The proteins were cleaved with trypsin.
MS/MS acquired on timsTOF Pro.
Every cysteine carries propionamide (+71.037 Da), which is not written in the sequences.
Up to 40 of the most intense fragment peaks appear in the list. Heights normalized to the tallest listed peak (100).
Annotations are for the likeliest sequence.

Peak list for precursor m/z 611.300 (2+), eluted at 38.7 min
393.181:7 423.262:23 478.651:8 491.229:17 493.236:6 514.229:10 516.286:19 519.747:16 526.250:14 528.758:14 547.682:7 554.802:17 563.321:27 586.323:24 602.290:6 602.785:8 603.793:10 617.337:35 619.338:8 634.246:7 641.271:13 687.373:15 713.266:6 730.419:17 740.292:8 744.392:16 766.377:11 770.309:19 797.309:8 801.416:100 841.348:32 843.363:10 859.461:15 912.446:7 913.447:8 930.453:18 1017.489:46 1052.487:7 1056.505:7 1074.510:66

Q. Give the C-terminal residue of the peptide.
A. The residue is lysine (K).

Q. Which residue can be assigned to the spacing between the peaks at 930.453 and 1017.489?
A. With a residue mass of 87.032, serine (S) matches the gap of 87.036.

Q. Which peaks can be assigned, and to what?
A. 423.26 y3, 528.76 y10-H2O++, 586.32 y4, 602.29 parent-H2O++, 602.79 parent-NH3++, 687.37 y5, 744.39 y6, 801.42 y7, 912.45 y8-H2O, 913.45 y8-H2O M+1, 930.45 y8, 1017.49 y9, 1056.51 y10-H2O, 1074.51 y10

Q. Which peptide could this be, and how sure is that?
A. FGSEGGTYYIK (99%)

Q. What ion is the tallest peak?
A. m/z 801.416 is labelled y7, which refers to the last 7 residues (GGTYYIK), charge 1+.